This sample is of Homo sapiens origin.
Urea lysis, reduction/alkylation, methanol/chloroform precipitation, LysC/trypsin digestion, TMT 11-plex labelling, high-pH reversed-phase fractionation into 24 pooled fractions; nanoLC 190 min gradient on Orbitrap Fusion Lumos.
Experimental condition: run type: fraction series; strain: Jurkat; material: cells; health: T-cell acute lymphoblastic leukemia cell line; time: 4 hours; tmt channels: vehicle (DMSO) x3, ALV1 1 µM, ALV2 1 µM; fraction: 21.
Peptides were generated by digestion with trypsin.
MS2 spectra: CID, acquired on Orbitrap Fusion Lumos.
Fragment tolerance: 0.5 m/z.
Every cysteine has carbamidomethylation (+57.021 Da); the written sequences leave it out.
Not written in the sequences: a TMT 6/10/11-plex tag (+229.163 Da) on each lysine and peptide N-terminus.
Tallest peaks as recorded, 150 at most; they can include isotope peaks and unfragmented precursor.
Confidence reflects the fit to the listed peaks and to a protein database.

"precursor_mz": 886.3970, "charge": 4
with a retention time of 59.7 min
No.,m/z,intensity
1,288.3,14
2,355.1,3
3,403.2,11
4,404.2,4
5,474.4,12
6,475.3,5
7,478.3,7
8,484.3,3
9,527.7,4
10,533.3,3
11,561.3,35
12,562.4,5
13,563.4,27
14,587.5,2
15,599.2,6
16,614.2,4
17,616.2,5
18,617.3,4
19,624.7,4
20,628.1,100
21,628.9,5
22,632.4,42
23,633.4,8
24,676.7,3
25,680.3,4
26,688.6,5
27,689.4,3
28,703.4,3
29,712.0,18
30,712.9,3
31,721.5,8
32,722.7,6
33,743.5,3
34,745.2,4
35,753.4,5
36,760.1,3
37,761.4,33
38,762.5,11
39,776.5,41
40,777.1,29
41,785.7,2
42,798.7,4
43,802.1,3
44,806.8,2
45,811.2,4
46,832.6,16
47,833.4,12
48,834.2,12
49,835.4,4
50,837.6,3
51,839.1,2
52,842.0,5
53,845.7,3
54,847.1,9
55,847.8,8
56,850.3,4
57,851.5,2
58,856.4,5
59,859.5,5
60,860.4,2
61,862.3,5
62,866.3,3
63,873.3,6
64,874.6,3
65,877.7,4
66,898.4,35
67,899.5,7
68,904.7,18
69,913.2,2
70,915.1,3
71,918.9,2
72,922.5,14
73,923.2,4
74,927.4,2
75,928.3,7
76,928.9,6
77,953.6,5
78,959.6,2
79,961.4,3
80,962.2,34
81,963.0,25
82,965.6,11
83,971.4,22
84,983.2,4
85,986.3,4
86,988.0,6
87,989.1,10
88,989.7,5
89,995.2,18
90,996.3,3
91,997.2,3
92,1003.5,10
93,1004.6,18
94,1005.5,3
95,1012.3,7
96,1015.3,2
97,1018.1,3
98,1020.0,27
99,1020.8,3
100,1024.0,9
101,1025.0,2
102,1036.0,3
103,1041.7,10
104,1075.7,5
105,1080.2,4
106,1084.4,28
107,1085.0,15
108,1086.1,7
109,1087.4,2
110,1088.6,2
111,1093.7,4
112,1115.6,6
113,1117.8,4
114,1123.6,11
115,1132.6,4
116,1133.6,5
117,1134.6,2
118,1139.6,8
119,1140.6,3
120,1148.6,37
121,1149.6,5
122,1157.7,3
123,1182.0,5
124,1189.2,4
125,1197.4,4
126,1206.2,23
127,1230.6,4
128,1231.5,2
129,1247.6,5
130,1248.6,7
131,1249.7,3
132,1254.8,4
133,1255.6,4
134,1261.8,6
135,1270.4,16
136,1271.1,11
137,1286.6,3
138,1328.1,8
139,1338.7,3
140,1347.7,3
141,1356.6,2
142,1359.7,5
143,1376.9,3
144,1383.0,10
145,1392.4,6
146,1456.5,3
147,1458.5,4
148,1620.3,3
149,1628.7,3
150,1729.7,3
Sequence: TAMSTPHVAEPAEN[Deamidated]EQDEQDENGAEASADLR (60%); alternatively TAMSTPHVAEPAENEQ[Deamidated]DEQDENGAEASADLR (25%)
The fragments leave the site open.
Organism: Homo sapiens
Measured neutral mass: 3541.559 Da
Annotated peaks under the best match:
628.1,b10²⁺
632.4,y6
776.5,b13²⁺
1148.6,b19²⁺
898.4,b15²⁺
561.3,y5
962.2,b16²⁺
761.4,y7
1084.4,b18²⁺
563.4,b9²⁺
1020.0,b17²⁺
1206.2,b20²⁺
712.0,b12²⁺
832.6,y8
1270.4,b21²⁺
288.3,y2
474.4,y4
834.2,b14²⁺
762.5,y7 isotope
403.2,y3
1003.5,y10
633.4,y6 isotope
721.5,b5
1115.6,y11-NH3
562.4,y5 isotope
1247.6,y12
1132.6,y11
404.2,y3 isotope
703.4,b5-H2O
533.3,b3